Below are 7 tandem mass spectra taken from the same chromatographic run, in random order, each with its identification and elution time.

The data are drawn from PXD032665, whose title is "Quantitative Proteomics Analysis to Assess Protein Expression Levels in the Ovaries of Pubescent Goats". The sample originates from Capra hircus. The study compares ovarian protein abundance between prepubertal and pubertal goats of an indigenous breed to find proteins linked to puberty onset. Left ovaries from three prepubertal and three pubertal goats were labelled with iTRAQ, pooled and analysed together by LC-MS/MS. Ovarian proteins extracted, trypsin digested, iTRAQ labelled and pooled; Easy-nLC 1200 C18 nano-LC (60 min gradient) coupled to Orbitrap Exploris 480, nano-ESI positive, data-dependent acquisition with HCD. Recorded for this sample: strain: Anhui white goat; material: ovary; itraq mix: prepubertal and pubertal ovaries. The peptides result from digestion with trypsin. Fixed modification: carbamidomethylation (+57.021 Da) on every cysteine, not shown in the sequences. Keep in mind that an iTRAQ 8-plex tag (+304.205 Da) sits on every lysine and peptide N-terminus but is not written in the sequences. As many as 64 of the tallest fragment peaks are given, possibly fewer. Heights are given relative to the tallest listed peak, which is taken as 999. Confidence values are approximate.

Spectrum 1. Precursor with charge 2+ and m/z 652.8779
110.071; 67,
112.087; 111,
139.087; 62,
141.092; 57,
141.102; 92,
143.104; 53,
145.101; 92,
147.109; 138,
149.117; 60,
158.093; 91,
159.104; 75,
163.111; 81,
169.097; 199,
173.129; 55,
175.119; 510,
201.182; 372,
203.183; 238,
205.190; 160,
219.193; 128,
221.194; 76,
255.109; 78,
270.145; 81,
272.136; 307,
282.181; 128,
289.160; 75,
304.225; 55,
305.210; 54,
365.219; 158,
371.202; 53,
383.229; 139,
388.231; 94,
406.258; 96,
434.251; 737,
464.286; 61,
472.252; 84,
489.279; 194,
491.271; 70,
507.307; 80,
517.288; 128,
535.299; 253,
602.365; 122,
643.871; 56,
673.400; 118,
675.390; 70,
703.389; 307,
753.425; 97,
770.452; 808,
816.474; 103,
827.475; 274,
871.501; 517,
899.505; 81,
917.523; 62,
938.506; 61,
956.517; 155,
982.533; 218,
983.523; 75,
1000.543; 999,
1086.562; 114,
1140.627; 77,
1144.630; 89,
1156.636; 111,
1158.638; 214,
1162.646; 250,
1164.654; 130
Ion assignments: imm. R-NH3 = 112.087 | internal PA-CO = 141.102 | y1-NH3 = 158.093 | internal PA = 169.097 | y1 = 175.119 | internal TPA = 270.145 | y2-NH3 = 272.136 | internal PAI = 282.181 | y2 = 289.160 | y3-NH3 = 371.202 | internal TPAI = 383.229 | y3 = 388.231 | a1 = 406.258 | b1 = 434.251 | y4-NH3 = 472.252 | y4 = 489.279 | a2 = 507.307 | b2-H2O = 517.288 | b2 = 535.299 | y5 = 602.365 | parent-H2O++ = 643.871 | y6 = 673.400 | b4 = 703.389 | y7-NH3 = 753.425 | y7 = 770.452 | b5 = 816.474 | y8 = 871.501 | b6-H2O = 899.505 | b6 = 917.523
Candidate: ETPAITVNR (confidence 99%)
RT (min): 29.5

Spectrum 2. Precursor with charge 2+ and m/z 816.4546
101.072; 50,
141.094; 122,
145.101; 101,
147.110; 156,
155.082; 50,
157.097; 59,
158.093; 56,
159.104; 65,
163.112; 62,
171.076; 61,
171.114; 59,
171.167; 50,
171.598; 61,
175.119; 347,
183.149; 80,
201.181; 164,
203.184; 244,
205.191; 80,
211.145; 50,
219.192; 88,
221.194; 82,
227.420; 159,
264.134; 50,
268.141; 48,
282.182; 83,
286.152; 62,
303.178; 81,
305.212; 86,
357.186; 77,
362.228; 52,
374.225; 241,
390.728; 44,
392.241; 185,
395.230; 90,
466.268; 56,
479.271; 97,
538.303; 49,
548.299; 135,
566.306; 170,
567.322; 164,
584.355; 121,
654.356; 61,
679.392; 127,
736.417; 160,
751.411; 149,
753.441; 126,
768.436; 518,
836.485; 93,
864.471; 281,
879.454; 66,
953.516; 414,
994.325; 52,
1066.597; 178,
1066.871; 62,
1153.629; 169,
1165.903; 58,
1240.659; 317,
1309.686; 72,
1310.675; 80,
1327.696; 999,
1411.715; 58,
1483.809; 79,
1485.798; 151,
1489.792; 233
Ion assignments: imm. Q = 101.072 | y1-NH3 = 158.093 | internal LG = 171.114 | y1 = 175.119 | internal PL-CO = 183.149 | internal PL = 211.145 | internal PLA = 282.182 | y2-NH3 = 286.152 | y2 = 303.178 | tag ion = 305.212 | y3-NH3 = 357.186 | b1 = 392.241 | internal PSPL = 395.230 | internal PSPLA = 466.268 | b2 = 479.271 | a3 = 538.303 | b3-H2O = 548.299 | b3 = 566.306 | y5-NH3 = 567.322 | y5 = 584.355 | y6-NH3 = 654.356 | b4 = 679.392 | b5 = 736.417 | y7-NH3 = 751.411 | y7 = 768.436 | b6 = 864.471 | y8-NH3 = 879.454 | y9 = 953.516 | y10 = 1066.597 | y11 = 1153.629 | y12 = 1240.659
Candidate: SSSLGQPSPLAQR (confidence 99%)
RT (min): 31.2

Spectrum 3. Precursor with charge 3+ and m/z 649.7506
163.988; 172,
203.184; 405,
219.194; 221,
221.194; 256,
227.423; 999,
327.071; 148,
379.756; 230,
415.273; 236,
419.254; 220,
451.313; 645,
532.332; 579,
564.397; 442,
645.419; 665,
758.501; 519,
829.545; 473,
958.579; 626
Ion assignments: b1 = 419.254 | y1 = 451.313 | b2 = 532.332 | y2 = 564.397 | b3 = 645.419 | b4 = 758.501 | b5 = 829.545 | b6 = 958.579
Candidate: NLLLAEVINVIK (confidence 99%)
RT (min): 59.9

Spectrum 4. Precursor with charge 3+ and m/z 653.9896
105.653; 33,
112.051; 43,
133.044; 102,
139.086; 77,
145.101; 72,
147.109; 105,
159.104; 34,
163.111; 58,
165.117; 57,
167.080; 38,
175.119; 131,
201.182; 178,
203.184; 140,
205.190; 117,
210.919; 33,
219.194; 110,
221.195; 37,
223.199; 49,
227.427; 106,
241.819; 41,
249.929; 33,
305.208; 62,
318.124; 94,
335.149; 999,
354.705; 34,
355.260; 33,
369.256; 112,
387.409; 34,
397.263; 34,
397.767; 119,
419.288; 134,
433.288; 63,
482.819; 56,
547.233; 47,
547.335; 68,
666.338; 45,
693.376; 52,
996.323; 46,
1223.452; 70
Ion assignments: imm. C(cam) = 133.044 | y1 = 175.119 | tag ion = 305.208 | y2-NH3 = 318.124 | y2 = 335.149 | b1++ = 369.256 | b2++ = 397.767 | b3++ = 433.288 | b4++ = 482.819 | y4 = 547.233 | b5++ = 547.335 | y7 = 996.323 | y10 = 1223.452
Candidate: KGAVECCPDCR (confidence 99%)
RT (min): 23.4

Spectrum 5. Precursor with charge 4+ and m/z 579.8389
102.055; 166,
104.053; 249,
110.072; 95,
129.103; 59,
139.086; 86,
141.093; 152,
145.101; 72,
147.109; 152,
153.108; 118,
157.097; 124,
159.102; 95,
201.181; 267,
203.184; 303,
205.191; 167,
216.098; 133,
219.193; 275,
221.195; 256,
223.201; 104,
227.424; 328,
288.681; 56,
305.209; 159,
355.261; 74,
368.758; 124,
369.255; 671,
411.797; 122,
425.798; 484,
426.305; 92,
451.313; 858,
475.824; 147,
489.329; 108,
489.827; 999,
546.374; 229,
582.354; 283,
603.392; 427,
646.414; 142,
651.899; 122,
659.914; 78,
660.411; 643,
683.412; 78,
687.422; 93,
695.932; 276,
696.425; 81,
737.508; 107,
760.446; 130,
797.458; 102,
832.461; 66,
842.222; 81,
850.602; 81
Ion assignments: imm. E = 102.055 | imm. M = 104.053 | internal NT = 216.098 | tag ion = 305.209 | b1++ = 369.255 | b2++ = 425.798 | y1 = 451.313 | b3++ = 489.827 | b4++ = 546.374 | y2 = 582.354 | b5++ = 603.392 | b6-NH3++ = 651.899 | b6++ = 660.411 | y3 = 683.412 | b7-NH3++ = 687.422 | b7++ = 695.932 | b1 = 737.508 | b8++ = 760.446 | y4 = 797.458 | b2 = 850.602
Candidate: KIQINNAENTMK (confidence 99%)
RT (min): 32.1

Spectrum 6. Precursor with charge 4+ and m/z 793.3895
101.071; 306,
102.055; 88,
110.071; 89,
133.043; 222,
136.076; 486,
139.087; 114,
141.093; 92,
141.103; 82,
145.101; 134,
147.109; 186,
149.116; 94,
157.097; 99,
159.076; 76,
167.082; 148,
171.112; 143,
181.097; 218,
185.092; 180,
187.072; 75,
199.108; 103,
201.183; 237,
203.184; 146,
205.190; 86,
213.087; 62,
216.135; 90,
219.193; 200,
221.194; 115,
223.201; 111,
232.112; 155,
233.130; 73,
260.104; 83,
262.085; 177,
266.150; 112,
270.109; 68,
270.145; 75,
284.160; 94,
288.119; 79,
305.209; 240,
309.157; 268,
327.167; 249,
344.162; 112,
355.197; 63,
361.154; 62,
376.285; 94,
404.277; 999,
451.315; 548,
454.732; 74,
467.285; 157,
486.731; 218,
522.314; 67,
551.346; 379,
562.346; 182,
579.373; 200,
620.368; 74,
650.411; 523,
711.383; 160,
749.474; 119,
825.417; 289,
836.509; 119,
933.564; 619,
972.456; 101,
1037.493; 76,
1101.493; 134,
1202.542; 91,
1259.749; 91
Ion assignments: imm. Q = 101.071 | imm. E = 102.055 | imm. C(cam) = 133.043 | imm. Y = 136.076 | internal PS-CO = 157.097 | internal TG = 159.076 | internal PS-H2O = 167.082 | internal VA = 171.112 | internal PT-H2O = 181.097 | internal PS = 185.092 | internal GE = 187.072 | internal PT = 199.108 | internal CV-CO = 232.112 | internal CV = 260.104 | internal NM(ox) = 262.085 | internal PSV-H2O = 266.150 | internal ETG-H2O = 270.109 | internal PSV = 284.160 | internal ETG = 288.119 | tag ion = 305.209 | internal PTQ = 327.167 | internal PSVA = 355.197 | internal TCV = 361.154 | a1 = 376.285 | b1 = 404.277 | y1 = 451.315 | y6++ = 467.285 | y7-H2O++ = 522.314 | b2 = 551.346 | y2-NH3 = 562.346 | y2 = 579.373 | y3 = 650.411 | b3 = 711.383 | y4 = 749.474 | b4 = 825.417 | y5 = 836.509 | y6 = 933.564 | b5 = 972.456 | b6-CH4SO = 1037.493 | b6 = 1101.493 | b7 = 1202.542
Candidate: VFCNM(ox)ETGETCVYPTQPSVAQK (confidence 99%)
RT (min): 41.6

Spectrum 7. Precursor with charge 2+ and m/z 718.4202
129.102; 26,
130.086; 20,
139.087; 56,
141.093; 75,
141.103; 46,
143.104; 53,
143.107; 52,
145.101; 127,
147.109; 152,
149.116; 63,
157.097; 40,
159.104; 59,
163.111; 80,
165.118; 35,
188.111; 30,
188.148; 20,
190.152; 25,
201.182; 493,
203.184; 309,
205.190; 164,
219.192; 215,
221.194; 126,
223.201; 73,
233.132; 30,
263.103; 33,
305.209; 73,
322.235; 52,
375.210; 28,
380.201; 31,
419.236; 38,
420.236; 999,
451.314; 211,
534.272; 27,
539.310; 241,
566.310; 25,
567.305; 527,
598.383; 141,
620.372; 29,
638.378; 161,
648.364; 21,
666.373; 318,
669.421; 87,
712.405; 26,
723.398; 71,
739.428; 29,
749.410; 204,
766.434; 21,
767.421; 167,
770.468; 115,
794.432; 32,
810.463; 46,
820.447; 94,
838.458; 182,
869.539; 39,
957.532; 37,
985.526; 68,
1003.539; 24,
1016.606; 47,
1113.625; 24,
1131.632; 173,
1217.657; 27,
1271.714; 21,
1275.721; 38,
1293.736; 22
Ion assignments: tag ion = 305.209 | b1 = 420.236 | y1 = 451.314 | a2 = 539.310 | b2 = 567.305 | y2 = 598.383 | a3 = 638.378 | b3-H2O = 648.364 | b3 = 666.373 | y3 = 669.421 | a4 = 739.428 | b4-H2O = 749.410 | b4 = 767.421 | y4 = 770.468 | a5 = 810.463 | b5-H2O = 820.447 | b5 = 838.458 | y5 = 869.539 | a6 = 957.532 | b6 = 985.526 | y6 = 1016.606
Candidate: DFVTAFK (confidence 99%)
RT (min): 42.9